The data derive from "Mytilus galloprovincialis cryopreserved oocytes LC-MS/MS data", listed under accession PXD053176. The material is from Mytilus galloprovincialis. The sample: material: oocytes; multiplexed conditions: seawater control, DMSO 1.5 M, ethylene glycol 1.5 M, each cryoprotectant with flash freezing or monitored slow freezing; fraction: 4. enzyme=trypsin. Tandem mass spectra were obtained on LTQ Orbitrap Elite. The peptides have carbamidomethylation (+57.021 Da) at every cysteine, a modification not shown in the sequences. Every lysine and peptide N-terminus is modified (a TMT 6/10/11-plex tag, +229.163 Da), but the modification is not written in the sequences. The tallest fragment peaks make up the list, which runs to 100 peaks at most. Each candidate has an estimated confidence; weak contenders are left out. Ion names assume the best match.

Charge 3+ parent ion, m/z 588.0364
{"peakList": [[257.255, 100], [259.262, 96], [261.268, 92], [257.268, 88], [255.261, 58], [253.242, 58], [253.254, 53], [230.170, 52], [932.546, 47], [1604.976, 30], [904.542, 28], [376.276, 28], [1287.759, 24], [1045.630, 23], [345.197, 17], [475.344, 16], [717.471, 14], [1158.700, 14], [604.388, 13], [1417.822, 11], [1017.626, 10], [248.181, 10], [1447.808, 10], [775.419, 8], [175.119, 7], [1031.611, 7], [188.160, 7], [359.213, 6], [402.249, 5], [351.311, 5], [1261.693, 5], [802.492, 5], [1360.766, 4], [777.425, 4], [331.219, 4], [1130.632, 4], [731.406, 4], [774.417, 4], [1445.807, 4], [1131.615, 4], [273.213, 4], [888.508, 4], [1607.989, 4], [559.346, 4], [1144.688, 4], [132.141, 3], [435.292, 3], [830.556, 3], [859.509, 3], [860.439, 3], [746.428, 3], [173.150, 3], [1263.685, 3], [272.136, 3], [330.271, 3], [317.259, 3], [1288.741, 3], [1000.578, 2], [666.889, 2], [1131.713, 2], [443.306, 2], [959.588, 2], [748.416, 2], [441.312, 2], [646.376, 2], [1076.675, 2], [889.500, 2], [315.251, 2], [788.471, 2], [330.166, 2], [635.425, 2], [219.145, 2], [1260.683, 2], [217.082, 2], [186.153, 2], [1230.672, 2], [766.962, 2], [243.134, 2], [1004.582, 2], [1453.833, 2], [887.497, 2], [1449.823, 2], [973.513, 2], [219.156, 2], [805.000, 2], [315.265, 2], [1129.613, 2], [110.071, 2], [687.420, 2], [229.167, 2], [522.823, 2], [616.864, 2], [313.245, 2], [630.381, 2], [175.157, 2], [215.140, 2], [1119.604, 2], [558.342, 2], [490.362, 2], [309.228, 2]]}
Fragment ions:
- 230.170: whole tag
- 331.219: a1
- 359.213: b1
- 376.276: y1
- 475.344: y2
- 604.388: y3
- 717.471: y4
- 830.556: y5
- 932.546: b4
- 1045.630: b5
- 1287.759: b7
Sequence: EKSEILEVK
Estimated confidence: high
Modifications: only the fixed ones; Calculated monoisotopic mass: 1761.0856 Da; Matched intensity: 21%; Protein's organism: Mytilus galloprovincialis; Observed mass: 1761.087 Da